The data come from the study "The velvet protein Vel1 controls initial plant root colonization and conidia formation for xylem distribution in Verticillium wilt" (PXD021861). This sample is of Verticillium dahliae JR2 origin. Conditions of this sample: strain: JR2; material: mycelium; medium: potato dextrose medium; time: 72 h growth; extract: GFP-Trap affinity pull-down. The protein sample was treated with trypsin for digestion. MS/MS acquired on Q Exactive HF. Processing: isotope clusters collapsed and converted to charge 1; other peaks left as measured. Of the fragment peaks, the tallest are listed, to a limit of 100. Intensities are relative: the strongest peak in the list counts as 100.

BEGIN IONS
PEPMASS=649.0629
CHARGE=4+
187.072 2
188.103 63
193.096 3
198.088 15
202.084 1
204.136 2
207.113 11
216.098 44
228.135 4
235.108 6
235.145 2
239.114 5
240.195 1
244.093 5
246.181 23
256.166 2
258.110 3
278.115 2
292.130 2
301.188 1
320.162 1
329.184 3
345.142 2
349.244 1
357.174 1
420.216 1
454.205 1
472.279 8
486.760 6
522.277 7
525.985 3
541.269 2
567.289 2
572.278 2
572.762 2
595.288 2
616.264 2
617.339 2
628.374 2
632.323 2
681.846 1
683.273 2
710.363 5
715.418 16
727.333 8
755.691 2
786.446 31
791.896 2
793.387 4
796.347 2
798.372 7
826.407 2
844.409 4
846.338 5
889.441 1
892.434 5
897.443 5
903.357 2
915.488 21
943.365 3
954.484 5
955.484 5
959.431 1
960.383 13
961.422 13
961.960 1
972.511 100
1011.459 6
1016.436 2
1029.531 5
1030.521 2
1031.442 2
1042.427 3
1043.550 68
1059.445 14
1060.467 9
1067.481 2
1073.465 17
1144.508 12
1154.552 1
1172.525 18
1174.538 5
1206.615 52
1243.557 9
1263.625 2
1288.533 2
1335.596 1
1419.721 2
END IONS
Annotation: {"246.18": "y2+", "472.28": "y4+", "628.37": "y5+", "715.42": "y6+", "786.45": "y7+", "915.49": "y8+", "972.51": "y9+", "486.76": "y9++", "1043.55": "y10+", "522.28": "y10++", "1206.62": "y11+", "681.85": "y13++", "1419.72": "y14+", "710.36": "y14++", "791.90": "y15++", "892.43": "y17++", "595.29": "y17+++", "755.69": "y21+++", "793.39": "y22+++", "216.10": "b2+", "329.18": "b3+", "572.28": "b5+", "1011.46": "b9+", "616.26": "b11++", "1288.53": "b12+", "1174.54": "b22++", "954.48": "y9-H2O+", "955.48": "y9-NH3+", "1067.48": "y20-NH3++", "198.09": "b2-H2O+", "188.10": "a2+", "301.19": "a3+", "187.07": "int. GE", "202.08": "int. SN", "207.11": "int. YA-CO", "228.14": "int. IN", "235.11": "int. YA", "239.11": "int. TH", "244.09": "int. NE", "258.11": "int. AGE", "278.12": "int. NY", "292.13": "int. YAG", "320.16": "int. GVY", "345.14": "int. NET", "357.17": "int. INE"}
Peptide: [Carbamidomethyl]-SAINETHSNYGGVYAGEASRPEVK
Confidence: 0.70